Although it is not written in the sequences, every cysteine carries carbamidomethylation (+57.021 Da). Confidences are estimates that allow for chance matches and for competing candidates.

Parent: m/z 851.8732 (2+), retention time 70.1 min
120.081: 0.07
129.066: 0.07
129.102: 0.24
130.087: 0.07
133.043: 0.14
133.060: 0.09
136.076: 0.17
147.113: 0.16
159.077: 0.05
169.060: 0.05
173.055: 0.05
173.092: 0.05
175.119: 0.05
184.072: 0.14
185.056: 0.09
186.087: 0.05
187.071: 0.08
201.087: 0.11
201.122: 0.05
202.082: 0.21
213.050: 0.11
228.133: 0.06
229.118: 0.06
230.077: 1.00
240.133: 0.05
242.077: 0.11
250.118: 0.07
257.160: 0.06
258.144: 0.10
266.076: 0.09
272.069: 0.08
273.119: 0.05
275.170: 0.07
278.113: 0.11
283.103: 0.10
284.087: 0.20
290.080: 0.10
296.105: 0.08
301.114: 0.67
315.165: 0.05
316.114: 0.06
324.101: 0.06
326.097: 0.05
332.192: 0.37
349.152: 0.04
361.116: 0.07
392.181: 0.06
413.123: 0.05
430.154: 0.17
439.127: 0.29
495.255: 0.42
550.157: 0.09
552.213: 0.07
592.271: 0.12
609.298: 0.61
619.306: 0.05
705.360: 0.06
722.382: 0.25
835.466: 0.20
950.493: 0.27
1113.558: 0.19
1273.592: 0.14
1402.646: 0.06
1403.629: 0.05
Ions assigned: 129.102 = y1-H2O | 130.087 = y1-NH3 | 133.043 = Imm-C(cam) | 136.076 = Imm-Y | 147.113 = y1 | 159.077 = int DA-CO | 173.092 = int AE-CO | 186.087 = int GQ | 187.071 = int DA | 201.087 = int AE | 201.122 = int DL-CO | 202.082 = a2 | 213.050 = b2-NH3 | 228.133 = int IN | 229.118 = int DL | 230.077 = b2 | 250.118 = int NY-CO | 257.160 = y2-H2O | 258.144 = y2-NH3 | 272.069 = int EC-H2O | 273.119 = a3 | 275.170 = y2 | 278.113 = int NY | 283.103 = b3-H2O | 284.087 = b3-NH3 | 290.080 = int EC | 296.105 = int CY-CO | 301.114 = b3 | 315.165 = y3-NH3 | 316.114 = int DAE | 324.101 = int CY | 332.192 = y3 | 349.152 = int YGQ | 361.116 = int AEC | 392.181 = int YDL | 430.154 = b4 | 439.127 = int CYD | 495.255 = y4 | 552.213 = int CYDL | 592.271 = y5-NH3 | 609.298 = y5 | 705.360 = y6-NH3 | 722.382 = y6 | 835.466 = y7 | 950.493 = y8 | 1113.558 = y9 | 1273.592 = y10
Candidate: NDAECYDLINYGQK
P(correct): 0.99
Mods: only the fixed ones; Bonds covered: 12 of 13; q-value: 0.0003; Neutral mass: 1701.732 Da; Residues whose order the peaks leave open: N1-D2

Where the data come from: Enzyme: trypsin. The spectra were recorded on Q Exactive HF.